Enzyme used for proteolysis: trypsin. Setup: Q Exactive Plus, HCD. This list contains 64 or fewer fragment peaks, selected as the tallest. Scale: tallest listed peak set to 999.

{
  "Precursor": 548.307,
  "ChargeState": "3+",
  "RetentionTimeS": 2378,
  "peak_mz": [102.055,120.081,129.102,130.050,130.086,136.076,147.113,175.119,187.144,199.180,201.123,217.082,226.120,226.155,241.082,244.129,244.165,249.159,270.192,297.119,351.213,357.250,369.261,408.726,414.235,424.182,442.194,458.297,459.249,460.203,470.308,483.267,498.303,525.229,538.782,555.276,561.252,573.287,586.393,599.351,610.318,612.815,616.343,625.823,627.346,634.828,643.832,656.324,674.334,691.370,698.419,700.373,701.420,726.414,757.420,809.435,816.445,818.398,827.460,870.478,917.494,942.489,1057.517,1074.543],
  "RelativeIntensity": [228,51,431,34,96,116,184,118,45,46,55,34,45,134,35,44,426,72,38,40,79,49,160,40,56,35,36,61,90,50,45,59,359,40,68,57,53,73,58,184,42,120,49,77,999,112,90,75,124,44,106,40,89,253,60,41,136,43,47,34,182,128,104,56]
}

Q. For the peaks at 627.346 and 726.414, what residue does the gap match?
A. They sit 99.068 apart, and that matches valine (V) (residue mass 99.068).

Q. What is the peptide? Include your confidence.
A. {"RLVEEVTDDKTLPK": "99%"}

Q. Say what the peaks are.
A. 102.055 is imm(E); 129.102 is y1-H2O; 130.086 is y1-NH3; 147.113 is y1; 201.123 is int. VT; 217.082 is int. TD; 226.155 is y2-H2O; 244.129 is int. DK; 244.165 is y2; 270.192 is b2; 351.213 is y6++; 357.250 is y3; 369.261 is b3; 408.726 is y7++; 414.235 is b7++; 458.297 is y4; 459.249 is y8++; 460.203 is int. TDDK; 470.308 is a4; 498.303 is b4; 586.393 is y5; 599.351 is a5; 610.318 is b5-NH3; 627.346 is b5; 634.828 is b11-H2O++; 643.832 is b11++; 691.370 is b12-H2O++; 698.419 is a6; 700.373 is b12++; 701.420 is y6; 726.414 is b6; 816.445 is y7; 827.460 is b7; 917.494 is y8; 942.489 is b8; 1057.517 is b9